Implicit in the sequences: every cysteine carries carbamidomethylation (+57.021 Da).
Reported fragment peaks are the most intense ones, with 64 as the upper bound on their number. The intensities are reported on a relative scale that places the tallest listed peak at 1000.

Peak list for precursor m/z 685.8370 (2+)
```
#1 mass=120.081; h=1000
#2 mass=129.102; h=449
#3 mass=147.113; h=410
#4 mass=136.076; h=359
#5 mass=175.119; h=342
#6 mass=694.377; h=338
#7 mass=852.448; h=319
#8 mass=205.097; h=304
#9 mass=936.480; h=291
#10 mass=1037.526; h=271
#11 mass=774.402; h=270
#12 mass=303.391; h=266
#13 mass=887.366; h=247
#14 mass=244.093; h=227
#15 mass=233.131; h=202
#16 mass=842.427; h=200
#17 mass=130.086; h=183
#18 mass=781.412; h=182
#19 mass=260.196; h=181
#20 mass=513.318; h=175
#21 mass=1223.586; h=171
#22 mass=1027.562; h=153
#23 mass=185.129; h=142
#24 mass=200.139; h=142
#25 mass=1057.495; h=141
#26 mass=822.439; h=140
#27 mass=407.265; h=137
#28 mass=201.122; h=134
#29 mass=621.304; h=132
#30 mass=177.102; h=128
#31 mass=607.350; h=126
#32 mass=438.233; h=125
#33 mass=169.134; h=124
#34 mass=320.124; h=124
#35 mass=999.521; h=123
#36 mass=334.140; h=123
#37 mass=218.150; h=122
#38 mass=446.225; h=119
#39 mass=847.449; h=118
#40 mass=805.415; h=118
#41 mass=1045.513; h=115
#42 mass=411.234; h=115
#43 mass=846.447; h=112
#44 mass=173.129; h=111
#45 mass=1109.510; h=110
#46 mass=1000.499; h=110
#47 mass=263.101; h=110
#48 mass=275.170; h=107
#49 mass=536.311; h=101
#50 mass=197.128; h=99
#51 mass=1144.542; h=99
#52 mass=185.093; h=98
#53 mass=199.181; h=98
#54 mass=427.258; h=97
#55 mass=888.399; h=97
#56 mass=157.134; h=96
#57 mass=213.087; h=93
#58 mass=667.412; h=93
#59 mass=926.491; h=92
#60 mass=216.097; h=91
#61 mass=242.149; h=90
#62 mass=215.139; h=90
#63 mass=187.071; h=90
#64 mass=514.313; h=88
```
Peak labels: 147.113 y1, 260.196 y2, 407.265 y3, 536.311 y4, 607.350 y5, 694.377 y6, 822.439 y7, 936.480 y8, 1037.526 y9, 1223.586 y11, 205.097 b2, 334.140 b3, 129.102 y1-H2O, 130.086 y1-NH3, 805.415 y7-NH3, 177.102 a2, 120.081 immonium F
Proposed peptide: FGETNQSAEFLK
Reliability: very high
PTMs: none
Calculated mass: 1369.6514 Da
Matched intensity: 40%
Bonds covered: 11 of 11
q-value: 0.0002
Organism: Stylophora pistillata
Precursor neutral mass: 1369.659 Da
Residues the ladder does not order: none

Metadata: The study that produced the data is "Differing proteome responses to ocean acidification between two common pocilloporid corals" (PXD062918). The sample was prepared from Stylophora pistillata. The sample: material: whole body tissue; treatment: seawater pCO2 ~480 ppm (control); time: 62 days; medium: seawater at 28 C; method: Q Exactive HF, label-free. Digestion: trypsin. The method of fragmentation was HCD.